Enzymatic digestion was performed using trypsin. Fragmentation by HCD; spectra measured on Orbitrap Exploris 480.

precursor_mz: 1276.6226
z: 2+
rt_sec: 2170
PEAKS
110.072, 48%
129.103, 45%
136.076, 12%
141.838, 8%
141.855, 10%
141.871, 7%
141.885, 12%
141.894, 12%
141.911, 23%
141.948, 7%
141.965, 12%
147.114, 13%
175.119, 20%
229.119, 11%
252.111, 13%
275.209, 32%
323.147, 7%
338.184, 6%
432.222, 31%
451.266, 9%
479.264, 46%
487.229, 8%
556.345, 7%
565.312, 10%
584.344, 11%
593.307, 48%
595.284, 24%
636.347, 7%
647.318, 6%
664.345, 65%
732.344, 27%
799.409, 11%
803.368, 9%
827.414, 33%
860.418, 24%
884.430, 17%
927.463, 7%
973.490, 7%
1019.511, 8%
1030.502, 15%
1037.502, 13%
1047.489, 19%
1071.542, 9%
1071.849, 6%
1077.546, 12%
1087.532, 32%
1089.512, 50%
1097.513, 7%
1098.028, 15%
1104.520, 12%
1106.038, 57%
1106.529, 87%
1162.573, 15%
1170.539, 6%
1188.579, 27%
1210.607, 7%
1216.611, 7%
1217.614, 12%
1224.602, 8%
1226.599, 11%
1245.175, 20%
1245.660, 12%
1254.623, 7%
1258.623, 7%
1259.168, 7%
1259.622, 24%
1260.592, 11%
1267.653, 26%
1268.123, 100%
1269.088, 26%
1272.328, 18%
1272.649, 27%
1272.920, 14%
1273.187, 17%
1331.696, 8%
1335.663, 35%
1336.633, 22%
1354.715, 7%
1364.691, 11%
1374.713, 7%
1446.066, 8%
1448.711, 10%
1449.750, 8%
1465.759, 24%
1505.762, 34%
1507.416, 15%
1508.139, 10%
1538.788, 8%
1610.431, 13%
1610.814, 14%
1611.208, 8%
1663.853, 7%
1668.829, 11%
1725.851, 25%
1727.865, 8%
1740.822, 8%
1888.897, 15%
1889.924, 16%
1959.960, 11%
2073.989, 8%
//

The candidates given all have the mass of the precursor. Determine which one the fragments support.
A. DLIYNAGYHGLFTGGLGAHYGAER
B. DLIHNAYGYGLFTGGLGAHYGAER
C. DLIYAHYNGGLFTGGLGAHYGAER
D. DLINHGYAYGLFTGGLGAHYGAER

(B)
Matched b and y ions per candidate: 21 for A, 32 for B, 21 for C and 25 for D.

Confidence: 0.99
Ions assigned: 110.072 imm. H, 136.076 imm. Y, 175.119 y1, 229.119 b2, 252.111 internal HN, 323.147 internal HNA, 432.222 y4, 451.266 a4, 479.264 b4, 565.312 a5, 593.307 b5, 595.284 y5, 636.347 a6, 647.318 b6-17, 664.345 b6, 732.344 y6, 799.409 a7, 803.368 y7, 827.414 b7, 860.418 y8, 884.430 b8, 973.490 y9, 1030.502 y10, 1037.502 y20(2+), 1047.489 b9, 1087.532 y11, 1089.512 b21(2+), 1097.513 y21-17(2+), 1104.520 b10, 1106.038 y21(2+), 1162.573 y22(2+), 1188.579 y12, 1210.607 y23-17(2+), 1217.614 b11, 1268.123 precursor-17(2+), 1335.663 y13, 1364.691 b12, 1448.711 y14, 1505.762 y15, 1668.829 y16, 1725.851 y17, 1888.897 y18, 1959.960 y19, 2073.989 y20